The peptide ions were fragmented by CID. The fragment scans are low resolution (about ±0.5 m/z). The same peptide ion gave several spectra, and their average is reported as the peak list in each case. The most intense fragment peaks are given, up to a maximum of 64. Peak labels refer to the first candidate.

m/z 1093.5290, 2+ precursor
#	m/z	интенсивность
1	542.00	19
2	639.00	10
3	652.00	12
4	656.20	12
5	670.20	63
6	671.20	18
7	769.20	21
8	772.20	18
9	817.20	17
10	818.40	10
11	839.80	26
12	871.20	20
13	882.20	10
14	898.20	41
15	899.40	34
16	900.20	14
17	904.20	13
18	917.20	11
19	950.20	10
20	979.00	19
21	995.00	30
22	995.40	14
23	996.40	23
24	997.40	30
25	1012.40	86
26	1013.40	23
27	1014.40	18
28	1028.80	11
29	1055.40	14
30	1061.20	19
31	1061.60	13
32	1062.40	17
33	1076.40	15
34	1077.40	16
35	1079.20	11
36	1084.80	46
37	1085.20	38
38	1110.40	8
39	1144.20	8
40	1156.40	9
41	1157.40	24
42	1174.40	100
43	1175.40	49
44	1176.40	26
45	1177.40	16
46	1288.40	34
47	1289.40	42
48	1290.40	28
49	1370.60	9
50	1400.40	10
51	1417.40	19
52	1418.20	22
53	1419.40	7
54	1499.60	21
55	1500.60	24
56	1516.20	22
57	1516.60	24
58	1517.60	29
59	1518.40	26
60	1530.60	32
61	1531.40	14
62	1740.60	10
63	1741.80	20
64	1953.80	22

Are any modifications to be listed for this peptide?
Yes - carbamidomethylation on C1 and oxidation on M13.

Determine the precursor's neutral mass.
Multiplying (m/z − 1.00728) by 2 gives a neutral mass of 2185.043 Da.

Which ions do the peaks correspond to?
670.20  y6
817.20  y7 +M(+15.99)
1077.40  y9 +PY
1174.40  y10 +P
1288.40  y11 +N
1417.40  y12 +E
1530.60  y13 +L
1740.60  y15 +PL
656.20  b6
769.20  b7 +L
898.20  b8 +E
1012.40  b9 +N
1516.60  b13
1156.40  y10-H2O
1157.40  y10-NH3
1400.40  y12-NH3
995.40  b9-NH3
1499.60  b13-NH3
1084.80  precursor-H2O++
1085.20  precursor-NH3++
671.20  y6 isotope
1013.40  b9 isotope
1175.40  y10 isotope
1500.60  b13-NH3 isotope
1531.40  y13 isotope

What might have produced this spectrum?
C(+57.02)LGDPLLENPPYM(+15.99)PPLESK
Estimated confidence: very strong, 99%

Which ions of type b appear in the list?
b6, b7, b8, b9 and b13.

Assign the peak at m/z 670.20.
Assignment for m/z 670.20: y6, i.e. the last 6 residues (PPLESK), charge 1+.

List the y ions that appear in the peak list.
y6, y7, y9, y10, y11, y12, y13 and y15.